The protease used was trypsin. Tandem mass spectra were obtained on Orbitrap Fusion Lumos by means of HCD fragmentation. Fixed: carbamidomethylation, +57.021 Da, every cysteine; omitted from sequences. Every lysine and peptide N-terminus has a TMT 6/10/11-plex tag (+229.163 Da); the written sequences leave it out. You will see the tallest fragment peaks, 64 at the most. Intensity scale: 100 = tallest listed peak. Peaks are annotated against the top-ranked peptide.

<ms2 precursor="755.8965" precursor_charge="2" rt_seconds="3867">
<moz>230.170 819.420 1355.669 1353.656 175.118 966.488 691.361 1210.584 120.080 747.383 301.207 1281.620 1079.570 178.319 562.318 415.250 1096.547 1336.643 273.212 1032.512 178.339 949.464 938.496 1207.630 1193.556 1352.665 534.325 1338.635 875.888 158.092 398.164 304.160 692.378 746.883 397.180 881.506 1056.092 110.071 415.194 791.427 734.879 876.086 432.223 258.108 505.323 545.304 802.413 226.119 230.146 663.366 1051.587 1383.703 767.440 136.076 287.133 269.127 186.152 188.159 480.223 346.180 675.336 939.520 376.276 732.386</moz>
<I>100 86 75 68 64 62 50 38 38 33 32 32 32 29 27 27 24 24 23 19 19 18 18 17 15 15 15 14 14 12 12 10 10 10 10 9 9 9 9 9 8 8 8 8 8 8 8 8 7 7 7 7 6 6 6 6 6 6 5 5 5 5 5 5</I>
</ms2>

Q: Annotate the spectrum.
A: y1 (175.118); y2 (304.160); y3 (432.223); y4 (545.304); y5 (692.378); y8 (1096.547); y9 (1210.584); b1 (301.207); b2 (415.250); b3 (562.318); b4 (691.361); b5 (819.420); b6 (966.488); b7 (1079.570); b8 (1207.630); y1-NH3 (158.092); y2-NH3 (287.133); y3-NH3 (415.194); y6-H2O (802.413); y9-NH3 (1193.556); a1 (273.212); a3 (534.325); a4 (663.366); a5 (791.427); a6 (938.496); p-H2O²⁺ (746.883); p-NH3²⁺ (747.383); int EQ (258.108); Imm-F (120.080); cleaved tag (230.170)

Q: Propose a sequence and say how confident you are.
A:
#1 ANFEQFLQER	0.99

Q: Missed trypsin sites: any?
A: The peptide contains none.

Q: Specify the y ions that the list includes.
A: y1, y2, y3, y4, y5, y8 and y9.